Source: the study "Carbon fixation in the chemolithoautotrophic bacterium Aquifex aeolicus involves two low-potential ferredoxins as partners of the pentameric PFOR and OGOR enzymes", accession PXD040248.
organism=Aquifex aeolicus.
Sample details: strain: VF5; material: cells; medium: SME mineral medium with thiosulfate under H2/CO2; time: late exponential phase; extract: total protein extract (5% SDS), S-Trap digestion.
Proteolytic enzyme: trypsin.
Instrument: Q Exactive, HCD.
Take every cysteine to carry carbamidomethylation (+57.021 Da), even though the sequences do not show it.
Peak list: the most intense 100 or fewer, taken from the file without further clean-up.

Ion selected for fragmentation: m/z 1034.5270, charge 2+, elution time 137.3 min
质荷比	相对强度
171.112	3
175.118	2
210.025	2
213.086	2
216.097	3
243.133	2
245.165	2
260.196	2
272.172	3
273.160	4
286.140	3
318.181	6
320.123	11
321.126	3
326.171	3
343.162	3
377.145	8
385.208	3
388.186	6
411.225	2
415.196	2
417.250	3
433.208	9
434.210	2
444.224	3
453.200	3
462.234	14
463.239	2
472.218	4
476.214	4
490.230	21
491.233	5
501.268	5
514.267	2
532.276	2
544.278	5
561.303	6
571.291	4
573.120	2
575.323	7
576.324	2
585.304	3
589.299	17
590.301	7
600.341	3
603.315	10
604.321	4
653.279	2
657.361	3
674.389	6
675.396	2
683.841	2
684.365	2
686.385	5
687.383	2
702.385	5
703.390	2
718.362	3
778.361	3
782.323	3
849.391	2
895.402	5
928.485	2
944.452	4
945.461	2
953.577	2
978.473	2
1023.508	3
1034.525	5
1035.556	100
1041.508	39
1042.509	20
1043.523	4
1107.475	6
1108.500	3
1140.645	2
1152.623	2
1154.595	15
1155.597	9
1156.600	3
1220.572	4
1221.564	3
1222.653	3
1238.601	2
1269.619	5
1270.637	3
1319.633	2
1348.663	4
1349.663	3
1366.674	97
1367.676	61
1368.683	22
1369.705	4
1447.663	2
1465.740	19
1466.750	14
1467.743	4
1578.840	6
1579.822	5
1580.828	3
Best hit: GIDGFIVPDLPPEEAEELK
Estimated confidence: secure, 99%
Molecular formula: C94H146N20O32
Monoisotopic mass: 2067.0412 Da
Error: -0.8 ppm
Intensity explained: 64%
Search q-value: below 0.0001
From protein: Tryptophan synthase alpha chain (trpA, O67502)
Residues the ladder does not order: G1-I2, P12-E13, E14-E17, L18-K19
Marked peaks: 171.112: b2; 213.086: int PD; 243.133: int EL; 260.196: y2; 286.140: b3; 318.181: int GFI; 320.123: int DGF; 321.126: int DGF isotope; 326.171: int PDL; 343.162: b4; 417.250: int GFIV; 433.208: int IDGF; 434.210: int IDGF isotope; 453.200: int PPEE; 462.234: a5; 463.239: a5 isotope; 472.218: b5-H2O; 490.230: b5; 491.233: b5 isotope; 575.323: a6; 576.324: a6 isotope; 585.304: b6-H2O; 603.315: b6; 604.321: b6 isotope; 653.279: int PPEEAE; 674.389: a7; 675.396: a7 isotope; 683.841: y12 2+; 684.365: b7-H2O; 702.385: b7; 703.390: b7 isotope; 718.362: y6; 944.452: y8; 945.461: y8 isotope; 1023.508: y9-H2O; 1034.525: p 2+; 1041.508: y9; 1042.509: y9 isotope; 1154.595: y10; 1155.597: y10 isotope; 1156.600: y10 2nd isotope; 1269.619: y11; 1348.663: y12-H2O; 1349.663: y12-H2O isotope; 1366.674: y12; 1367.676: y12 isotope; 1368.683: y12 2nd isotope; 1465.740: y13; 1466.750: y13 isotope; 1467.743: y13 2nd isotope; 1578.840: y14